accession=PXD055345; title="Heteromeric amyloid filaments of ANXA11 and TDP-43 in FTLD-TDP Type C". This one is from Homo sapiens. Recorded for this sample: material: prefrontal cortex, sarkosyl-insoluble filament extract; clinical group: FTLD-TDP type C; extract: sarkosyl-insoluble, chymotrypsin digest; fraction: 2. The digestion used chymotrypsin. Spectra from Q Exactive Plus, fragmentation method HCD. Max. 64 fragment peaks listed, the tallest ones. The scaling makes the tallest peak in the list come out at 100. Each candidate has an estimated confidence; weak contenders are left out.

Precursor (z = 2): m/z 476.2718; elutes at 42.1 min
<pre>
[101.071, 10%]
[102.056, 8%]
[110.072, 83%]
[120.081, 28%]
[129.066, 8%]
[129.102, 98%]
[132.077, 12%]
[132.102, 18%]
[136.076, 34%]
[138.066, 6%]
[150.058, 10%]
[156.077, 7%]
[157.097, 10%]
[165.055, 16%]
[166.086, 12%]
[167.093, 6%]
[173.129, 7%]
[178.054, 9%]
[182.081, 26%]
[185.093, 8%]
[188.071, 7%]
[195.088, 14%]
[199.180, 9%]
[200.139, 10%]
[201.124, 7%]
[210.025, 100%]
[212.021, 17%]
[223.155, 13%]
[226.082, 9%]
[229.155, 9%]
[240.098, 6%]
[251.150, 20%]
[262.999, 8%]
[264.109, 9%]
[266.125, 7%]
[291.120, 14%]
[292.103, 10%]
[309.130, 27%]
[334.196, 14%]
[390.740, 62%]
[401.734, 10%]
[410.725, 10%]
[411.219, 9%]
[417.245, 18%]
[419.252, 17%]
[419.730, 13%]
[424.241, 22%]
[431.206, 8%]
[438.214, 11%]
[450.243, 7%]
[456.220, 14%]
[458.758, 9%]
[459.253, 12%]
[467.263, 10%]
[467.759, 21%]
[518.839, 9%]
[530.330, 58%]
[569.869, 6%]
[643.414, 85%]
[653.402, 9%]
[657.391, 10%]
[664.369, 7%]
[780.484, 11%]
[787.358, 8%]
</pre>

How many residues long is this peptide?
Residue count: 8.

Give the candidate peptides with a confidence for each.
#1 NGHLLREL (99%)

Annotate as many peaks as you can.
y1+ 132.102, y3+ 417.245, y4+ 530.330, y5+ 643.414, y6++ 390.740, y7++ 419.252, b3+ 309.130, b7++ 410.725, b3-H2O+ 291.120, b3-NH3+ 292.103, p-H2O++ 467.263, p-NH3++ 467.759, imm(E) 102.056, imm(H) 110.072

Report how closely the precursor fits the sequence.
Since the calculated m/z is 476.2722, the error works out to -0.8 ppm.

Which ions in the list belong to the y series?
y1, y3, y4, y5, y6 and y7.